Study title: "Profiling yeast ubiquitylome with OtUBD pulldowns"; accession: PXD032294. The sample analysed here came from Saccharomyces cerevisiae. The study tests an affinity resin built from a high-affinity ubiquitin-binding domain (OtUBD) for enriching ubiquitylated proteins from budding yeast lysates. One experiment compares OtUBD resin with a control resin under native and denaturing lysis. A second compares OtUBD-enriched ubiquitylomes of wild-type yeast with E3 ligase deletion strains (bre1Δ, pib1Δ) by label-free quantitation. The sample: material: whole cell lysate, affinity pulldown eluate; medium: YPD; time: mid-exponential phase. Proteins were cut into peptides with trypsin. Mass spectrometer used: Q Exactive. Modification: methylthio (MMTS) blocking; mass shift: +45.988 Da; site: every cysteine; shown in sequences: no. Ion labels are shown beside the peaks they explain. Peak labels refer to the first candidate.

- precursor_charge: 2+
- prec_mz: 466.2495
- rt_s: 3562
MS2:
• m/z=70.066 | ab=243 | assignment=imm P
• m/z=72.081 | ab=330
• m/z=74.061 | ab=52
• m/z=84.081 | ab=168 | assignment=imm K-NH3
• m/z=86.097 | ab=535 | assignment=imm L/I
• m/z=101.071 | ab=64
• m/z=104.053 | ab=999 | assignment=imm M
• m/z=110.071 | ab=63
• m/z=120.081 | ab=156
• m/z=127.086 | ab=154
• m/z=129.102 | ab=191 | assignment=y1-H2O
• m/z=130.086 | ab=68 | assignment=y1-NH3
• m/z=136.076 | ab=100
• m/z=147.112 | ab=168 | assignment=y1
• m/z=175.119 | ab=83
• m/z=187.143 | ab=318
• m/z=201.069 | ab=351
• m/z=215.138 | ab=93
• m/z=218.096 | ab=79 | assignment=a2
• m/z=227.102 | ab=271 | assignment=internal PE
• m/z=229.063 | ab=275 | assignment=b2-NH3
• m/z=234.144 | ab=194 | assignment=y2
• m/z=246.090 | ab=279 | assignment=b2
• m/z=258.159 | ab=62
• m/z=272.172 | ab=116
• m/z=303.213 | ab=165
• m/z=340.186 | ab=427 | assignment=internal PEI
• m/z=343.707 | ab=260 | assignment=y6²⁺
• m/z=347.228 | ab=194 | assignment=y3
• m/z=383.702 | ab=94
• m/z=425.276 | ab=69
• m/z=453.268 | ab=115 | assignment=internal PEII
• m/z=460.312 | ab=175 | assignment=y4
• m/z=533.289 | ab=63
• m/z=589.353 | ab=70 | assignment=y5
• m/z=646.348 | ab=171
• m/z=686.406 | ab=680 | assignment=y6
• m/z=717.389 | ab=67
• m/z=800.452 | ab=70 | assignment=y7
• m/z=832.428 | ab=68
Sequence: MNPEIISK
Match confidence: 0.99
Modifications: none; Elemental formula: C40H70N10O13S; Mass error: -0.0 ppm; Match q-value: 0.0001; Species: Saccharomyces cerevisiae; Residues whose order the peaks leave open: none